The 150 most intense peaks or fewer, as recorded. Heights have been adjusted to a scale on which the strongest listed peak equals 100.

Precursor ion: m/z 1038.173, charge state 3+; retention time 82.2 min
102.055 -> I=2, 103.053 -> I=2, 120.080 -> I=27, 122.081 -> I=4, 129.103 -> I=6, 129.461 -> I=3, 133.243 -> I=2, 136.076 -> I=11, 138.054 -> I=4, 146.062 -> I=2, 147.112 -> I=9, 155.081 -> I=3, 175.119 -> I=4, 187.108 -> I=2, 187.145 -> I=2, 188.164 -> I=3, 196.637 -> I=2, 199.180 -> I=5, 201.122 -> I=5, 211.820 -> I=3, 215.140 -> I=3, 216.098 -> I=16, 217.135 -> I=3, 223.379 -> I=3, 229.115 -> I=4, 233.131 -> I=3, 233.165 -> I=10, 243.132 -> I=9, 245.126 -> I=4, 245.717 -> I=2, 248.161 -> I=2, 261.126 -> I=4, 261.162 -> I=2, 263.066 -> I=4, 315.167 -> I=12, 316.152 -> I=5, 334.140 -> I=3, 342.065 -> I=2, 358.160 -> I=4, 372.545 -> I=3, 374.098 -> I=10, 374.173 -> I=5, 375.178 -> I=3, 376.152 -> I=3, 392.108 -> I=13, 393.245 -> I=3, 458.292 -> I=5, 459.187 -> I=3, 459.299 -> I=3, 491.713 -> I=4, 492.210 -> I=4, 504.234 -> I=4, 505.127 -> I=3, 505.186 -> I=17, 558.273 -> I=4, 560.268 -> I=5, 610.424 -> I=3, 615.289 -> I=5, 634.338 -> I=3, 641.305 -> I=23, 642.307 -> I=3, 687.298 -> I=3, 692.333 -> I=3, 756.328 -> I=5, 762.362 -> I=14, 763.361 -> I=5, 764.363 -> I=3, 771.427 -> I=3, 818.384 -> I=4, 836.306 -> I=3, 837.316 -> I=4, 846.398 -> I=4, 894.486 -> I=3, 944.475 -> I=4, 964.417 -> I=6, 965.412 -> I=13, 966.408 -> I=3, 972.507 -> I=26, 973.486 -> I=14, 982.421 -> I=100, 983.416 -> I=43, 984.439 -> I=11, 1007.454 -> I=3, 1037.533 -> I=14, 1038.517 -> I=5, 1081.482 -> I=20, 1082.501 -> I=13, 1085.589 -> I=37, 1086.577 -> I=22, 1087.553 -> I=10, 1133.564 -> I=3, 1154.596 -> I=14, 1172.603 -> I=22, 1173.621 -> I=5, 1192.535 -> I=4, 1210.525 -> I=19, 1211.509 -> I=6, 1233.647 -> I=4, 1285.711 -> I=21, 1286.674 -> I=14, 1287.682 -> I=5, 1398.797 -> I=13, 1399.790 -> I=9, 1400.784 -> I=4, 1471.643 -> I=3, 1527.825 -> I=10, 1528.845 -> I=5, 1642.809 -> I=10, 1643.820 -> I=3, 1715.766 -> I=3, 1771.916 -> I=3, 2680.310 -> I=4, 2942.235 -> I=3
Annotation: y(1) = 147.112; y(4) = 504.234; y(5) = 641.305; y(6) = 756.328; y(8) = 982.421; y(8)^2 = 491.713; y(9) = 1081.482; y(10) = 1210.525; b(4) = 459.187; b(5) = 615.289; b(6) = 762.362; b(8) = 972.507; b(9) = 1085.589; b(10) = 1172.603; b(11) = 1285.711; b(12) = 1398.797; b(13) = 1527.825; y(1)-H2O = 129.103; y(8)-H2O = 964.417; y(8)-NH3 = 965.412; y(10)-H2O = 1192.535; b(10)-H2O = 1154.596; b(11)-H2O^2 = 634.338; a(1) = 146.062; a(3) = 374.173; IS internal = 201.122; LE-CO internal = 215.140; FP-CO internal = 217.135; M[+15.9949]L-CO internal = 233.131; LE internal = 243.132; FP internal = 245.126; M[+15.9949]L internal = 261.126; LED internal = 358.160; EDM[+15.9949]-H2O internal = 374.098; DM[+15.9949]L internal = 376.152; EDM[+15.9949] internal = 392.108; immonium E = 102.055; immonium F = 120.080; y(8)^2 M+1 = 492.210; y(5) M+1 = 642.307; b(6) M+1 = 763.361; b(6) M+2 = 764.363; y(8)-NH3 M+1 = 966.408; y(8) M+1 = 983.416; b(12) M+1 = 1399.790; b(12) M+2 = 1400.784
Peptide candidates:
* [+42.0106]-MDLGRFPIISILEDM[+15.9949]LEVPEDHNNEK (0.99)
Modifications: acetylation on the N-terminus and oxidation on M15; Explained intensity: 61%; Taxon: Arabidopsis thaliana

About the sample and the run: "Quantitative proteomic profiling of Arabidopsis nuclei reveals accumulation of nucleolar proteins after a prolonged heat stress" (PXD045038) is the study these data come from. Source organism: Arabidopsis thaliana. Sample conditions: strain: Col-0; material: seedling nuclei; time: 15-day-old seedlings; medium: MS medium with 1% sucrose; extract: nuclear protein extract. Proteolytic enzyme: trypsin. Instrument for these spectra: Q Exactive Plus.